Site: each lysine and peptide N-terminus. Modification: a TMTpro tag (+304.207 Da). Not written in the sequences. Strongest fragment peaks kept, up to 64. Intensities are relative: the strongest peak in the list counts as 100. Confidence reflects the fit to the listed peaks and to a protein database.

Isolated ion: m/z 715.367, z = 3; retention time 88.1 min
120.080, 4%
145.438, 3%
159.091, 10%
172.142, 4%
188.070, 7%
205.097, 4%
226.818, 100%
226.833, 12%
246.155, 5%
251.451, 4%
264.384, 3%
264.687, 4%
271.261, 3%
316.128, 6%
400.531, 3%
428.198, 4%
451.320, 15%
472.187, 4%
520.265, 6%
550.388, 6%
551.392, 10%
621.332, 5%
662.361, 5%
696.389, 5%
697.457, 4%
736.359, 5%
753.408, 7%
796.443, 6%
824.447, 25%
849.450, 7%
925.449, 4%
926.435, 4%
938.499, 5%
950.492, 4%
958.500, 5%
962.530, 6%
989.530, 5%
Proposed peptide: VASM[Oxidation]SEQELLDIFDAR, 90%
Mods: oxidation on M4 | Elemental formula: C86[13C]7H151N21[15N]2O32S | Share of listed intensity explained: 11% | Backbone bonds with an ion: 6 of 15 | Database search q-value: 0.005 | Precursor neutral mass: 2143.079 Da | Order not shown by the fragments: V1-E6, Q7-E8, I12-D14, A15-R16
Peak annotations: imm F = 120.08 | y_2 = 246.16 | y_5 = 621.33 | y_6 = 736.36 | y_7 = 849.45 | b_6 = 925.45 | y_8 = 962.53

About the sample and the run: Digestion of the proteins employed trypsin. The instrument was Orbitrap Fusion Lumos.